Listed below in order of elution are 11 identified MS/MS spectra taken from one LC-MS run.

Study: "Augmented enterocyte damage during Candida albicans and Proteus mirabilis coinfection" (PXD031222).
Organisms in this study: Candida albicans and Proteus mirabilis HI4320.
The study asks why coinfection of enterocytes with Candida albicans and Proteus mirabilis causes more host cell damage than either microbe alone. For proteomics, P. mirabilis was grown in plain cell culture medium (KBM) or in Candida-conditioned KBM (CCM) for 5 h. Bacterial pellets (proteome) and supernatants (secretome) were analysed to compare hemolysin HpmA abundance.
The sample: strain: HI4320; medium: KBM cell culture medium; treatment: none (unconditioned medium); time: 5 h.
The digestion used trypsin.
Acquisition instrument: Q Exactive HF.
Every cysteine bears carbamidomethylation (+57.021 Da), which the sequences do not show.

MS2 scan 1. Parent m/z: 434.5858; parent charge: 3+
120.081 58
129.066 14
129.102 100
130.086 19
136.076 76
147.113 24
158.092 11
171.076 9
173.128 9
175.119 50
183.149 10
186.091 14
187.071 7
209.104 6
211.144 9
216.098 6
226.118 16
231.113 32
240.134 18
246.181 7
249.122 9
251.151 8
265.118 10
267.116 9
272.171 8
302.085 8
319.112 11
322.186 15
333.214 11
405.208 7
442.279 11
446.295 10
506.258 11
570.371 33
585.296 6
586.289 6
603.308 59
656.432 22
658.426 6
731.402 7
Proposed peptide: TNSTNKPLLSVK 90%
Intensity explained: 26%
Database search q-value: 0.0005
Fragment ions:
y1-18	129.102
y1-17	130.086
y1	147.113
b2	216.098
y2	246.181
y3	333.214
y4	446.295
y6	656.432
Probably co-isolated: EFYEKPTTER [z=3] - y1 175.119, y3 405.208, y4 506.258, y5 603.308, y6 731.402

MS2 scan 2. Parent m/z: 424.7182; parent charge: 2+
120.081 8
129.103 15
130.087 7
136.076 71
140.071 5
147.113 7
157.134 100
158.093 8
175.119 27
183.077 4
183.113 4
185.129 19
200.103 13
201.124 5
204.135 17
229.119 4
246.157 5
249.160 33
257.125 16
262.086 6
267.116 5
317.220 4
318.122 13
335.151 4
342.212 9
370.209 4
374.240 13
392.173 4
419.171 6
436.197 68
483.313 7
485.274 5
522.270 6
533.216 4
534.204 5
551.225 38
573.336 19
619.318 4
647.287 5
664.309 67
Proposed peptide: AILDTCR 99%
Intensity explained: 57%
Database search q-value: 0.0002
Fragment ions:
a2	157.134
y1-17	158.093
y1	175.119
b2	185.129
int(LD-28)	201.124
int(LD)	229.119
int(TC)	262.086
y2-17	318.122
y2	335.151
y3-17	419.171
y3	436.197
y4-18	533.216
y4	551.225
y5-17	647.287
y5	664.309

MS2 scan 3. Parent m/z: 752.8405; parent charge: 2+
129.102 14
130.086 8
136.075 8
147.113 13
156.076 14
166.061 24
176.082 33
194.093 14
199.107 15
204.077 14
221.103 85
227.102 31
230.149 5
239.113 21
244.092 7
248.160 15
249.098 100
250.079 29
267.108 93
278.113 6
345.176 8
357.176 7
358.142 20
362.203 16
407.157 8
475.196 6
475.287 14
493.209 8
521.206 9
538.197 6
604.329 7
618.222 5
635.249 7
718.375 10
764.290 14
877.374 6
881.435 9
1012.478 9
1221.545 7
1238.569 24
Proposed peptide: EHPEMYNELNTK 99%
Intensity explained: 70%
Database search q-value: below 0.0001
Fragment ions:
y1-18	129.102
y1-17	130.086
Y immonium	136.075
y1	147.113
int(PE-28)	199.107
int(PE)	227.102
y2-18	230.149
a2	239.113
int(NE)	244.092
y2	248.160
b2-18	249.098
b2	267.108
int(YN)	278.113
y3-17	345.176
int(NEL)	357.176
int(PEM)	358.142
y3	362.203
int(YNE)	407.157
b4-18	475.196
y4	475.287
b4	493.209
int(PEMY)	521.206
int(EMYN)	538.197
y5	604.329
int(PEMYN)	635.249
y6	718.375
int(PEMYNE)	764.290
y7	881.435
y8	1012.478
y10-17	1221.545
y10	1238.569

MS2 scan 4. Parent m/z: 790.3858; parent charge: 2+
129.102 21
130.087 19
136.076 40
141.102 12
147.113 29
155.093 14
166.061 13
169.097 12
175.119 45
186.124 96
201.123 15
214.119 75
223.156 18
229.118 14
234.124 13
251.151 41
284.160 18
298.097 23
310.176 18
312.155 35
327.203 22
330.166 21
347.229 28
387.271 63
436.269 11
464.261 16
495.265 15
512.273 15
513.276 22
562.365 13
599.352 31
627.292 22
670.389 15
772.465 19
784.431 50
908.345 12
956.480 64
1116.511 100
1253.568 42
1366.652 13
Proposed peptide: NVLHCGDNAPDVIR 99%
Intensity explained: 71%
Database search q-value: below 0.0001
Fragment ions:
int(AP-28)	141.102
int(AP)	169.097
y1	175.119
a2	186.124
b2	214.119
int(LH-28)	223.156
int(LH)	251.151
int(HC)	298.097
b3-17	310.176
int(PDV)	312.155
b3	327.203
y3	387.271
a4	436.269
b4	464.261
y5	599.352
y11^2	627.292
y6	670.389
y7	784.431
y9	956.480
y10	1116.511
y11	1253.568
y12	1366.652

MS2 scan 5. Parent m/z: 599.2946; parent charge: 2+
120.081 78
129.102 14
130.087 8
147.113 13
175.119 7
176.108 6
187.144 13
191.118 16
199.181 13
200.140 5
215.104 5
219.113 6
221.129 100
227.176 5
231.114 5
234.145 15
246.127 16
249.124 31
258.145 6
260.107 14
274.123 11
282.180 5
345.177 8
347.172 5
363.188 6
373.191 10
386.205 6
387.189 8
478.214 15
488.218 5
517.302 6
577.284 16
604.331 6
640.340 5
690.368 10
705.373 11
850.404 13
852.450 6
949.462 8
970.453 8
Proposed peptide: TFVCIVDESK 99%
Intensity explained: 74%
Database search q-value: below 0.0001
Fragment ions:
F immonium	120.081
y1-18	129.102
y1-17	130.087
y1	147.113
int(VD)	215.104
a2	221.129
b2-18	231.114
y2	234.145
int(CI-28)	246.127
b2	249.124
int(VC)	260.107
int(CI)	274.123
y3-18	345.177
y3	363.188
int(VCI)	373.191
y4	478.214
int(CIVD)	488.218
y5	577.284
y6	690.368
y7	850.404
y8	949.462
Probably co-isolated: FAQFTSLQEK [z=2] - b2 219.113, b3 347.172, y4 517.302, y5 604.331, y7 852.450

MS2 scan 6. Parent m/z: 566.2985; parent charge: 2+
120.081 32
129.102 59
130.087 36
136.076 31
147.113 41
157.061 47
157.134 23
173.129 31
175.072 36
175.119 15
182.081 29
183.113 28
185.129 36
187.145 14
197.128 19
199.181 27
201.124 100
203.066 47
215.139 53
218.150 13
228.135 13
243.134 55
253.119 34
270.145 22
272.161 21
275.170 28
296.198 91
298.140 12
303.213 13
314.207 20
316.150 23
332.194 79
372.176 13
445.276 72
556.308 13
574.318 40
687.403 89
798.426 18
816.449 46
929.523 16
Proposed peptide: SDLELELGGAK 99%
Intensity explained: 63%
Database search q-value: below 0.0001
Fragment ions:
y1-18	129.102
y1-17	130.087
y1	147.113
a2	175.072
y2-17	201.124
b2	203.066
int(LE-28)	215.139
y2	218.150
int(LGG)	228.135
int(LE)	243.134
y3	275.170
b3-18	298.140
b3	316.150
y4	332.194
int(ELE)	372.176
y5	445.276
y6-18	556.308
y6	574.318
y7	687.403
y8-18	798.426
y8	816.449
y9	929.523

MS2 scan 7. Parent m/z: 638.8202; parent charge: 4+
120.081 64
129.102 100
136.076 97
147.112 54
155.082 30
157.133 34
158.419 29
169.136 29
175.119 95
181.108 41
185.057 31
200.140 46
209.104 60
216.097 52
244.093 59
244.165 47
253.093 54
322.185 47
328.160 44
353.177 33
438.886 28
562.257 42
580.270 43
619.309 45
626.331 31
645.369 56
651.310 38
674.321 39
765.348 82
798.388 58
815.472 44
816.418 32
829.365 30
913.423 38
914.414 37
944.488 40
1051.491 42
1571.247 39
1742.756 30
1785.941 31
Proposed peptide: HAIEEANLGAQAILAHDGDNHLSR 90%
Intensity explained: 33%
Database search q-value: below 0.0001
Fragment ions:
y1	175.119
a2	181.108
b2	209.104
b3	322.185
int(GAQA)	328.160
b5-18	562.257
b5	580.270
y5	626.331
b6	651.310
b7	765.348
y7	798.388
y8	913.423

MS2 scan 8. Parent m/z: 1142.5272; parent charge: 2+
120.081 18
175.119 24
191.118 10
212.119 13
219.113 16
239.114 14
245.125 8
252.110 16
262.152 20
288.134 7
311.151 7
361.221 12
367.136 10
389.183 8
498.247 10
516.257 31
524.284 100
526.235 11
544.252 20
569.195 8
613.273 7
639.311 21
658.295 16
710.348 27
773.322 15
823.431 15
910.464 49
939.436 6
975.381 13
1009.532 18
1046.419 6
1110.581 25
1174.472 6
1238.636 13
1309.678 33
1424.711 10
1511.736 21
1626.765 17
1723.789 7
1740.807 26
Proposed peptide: FASTHNDSDAQTVSLADYVSR 99%
Intensity explained: 92%
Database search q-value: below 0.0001
Fragment ions:
F immonium	120.081
y1	175.119
a2	191.118
b2	219.113
int(TH)	239.114
y2-17	245.125
int(HN)	252.110
y2	262.152
b3-18	288.134
y3	361.221
int(HND)	367.136
b4-18	389.183
a5	516.257
y4	524.284
b5	544.252
y5	639.311
b6	658.295
y6	710.348
b7	773.322
y7	823.431
y8	910.464
y17^2	939.436
b9	975.381
y9	1009.532
b10	1046.419
y10	1110.581
b11	1174.472
y11	1238.636
y12	1309.678
y13	1424.711
y14	1511.736
y15	1626.765
y16-17	1723.789
y16	1740.807

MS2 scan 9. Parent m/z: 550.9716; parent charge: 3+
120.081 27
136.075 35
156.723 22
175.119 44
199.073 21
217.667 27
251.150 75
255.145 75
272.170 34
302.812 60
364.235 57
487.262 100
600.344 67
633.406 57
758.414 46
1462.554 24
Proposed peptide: LHILGVMESAISQPR 99%
Intensity explained: 72%
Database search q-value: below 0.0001
Fragment ions:
y1	175.119
b2	251.150
y2-17	255.145
y2	272.170
b3	364.235
y4	487.262
y5	600.344
b6	633.406
y7	758.414

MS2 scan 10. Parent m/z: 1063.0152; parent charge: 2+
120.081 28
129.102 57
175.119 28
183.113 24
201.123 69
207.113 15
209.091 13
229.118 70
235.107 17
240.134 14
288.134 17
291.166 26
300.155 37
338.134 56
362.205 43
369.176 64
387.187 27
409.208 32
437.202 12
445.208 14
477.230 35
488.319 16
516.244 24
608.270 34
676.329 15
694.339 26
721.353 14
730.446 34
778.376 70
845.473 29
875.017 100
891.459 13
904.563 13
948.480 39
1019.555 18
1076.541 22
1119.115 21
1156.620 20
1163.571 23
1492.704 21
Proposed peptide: DLASFVSGNASGAGIGLMDAGSK 99%
Intensity explained: 62%
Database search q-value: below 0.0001
Fragment ions:
F immonium	120.081
y1-18	129.102
a2	201.123
int(SF-28)	207.113
b2	229.118
int(SF)	235.107
y3	291.166
b3	300.155
y4	362.205
b4-18	369.176
b4	387.187
y5	477.230
b5-18	516.244
y6	608.270
y16-18^2	694.339
y7	721.353
y8	778.376
y9	891.459
y10	948.480
y12	1076.541
y13	1163.571
y17	1492.704

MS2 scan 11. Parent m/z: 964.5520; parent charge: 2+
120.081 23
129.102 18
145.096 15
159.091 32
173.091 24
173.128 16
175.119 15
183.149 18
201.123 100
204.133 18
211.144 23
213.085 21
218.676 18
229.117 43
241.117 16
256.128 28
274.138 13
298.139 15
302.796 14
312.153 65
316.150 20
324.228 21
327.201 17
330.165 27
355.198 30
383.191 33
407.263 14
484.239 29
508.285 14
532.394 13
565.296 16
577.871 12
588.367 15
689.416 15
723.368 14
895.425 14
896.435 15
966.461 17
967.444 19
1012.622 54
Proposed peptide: DITATVDSIPLITASILGK 90%
Intensity explained: 57%
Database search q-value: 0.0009
Fragment ions:
y1-18	129.102
int(TA-28)	145.096
int(TA)	173.091
int(IP-28)	183.149
a2	201.123
y2	204.133
int(IP)	211.144
b2	229.117
int(TAT-18)	256.128
int(TAT)	274.138
int(TVD-18)	298.139
b3-18	312.153
int(TVD)	316.150
int(IPL)	324.228
b3	330.165
b4-18	383.191
b5-18	484.239
y6	588.367
y7	689.416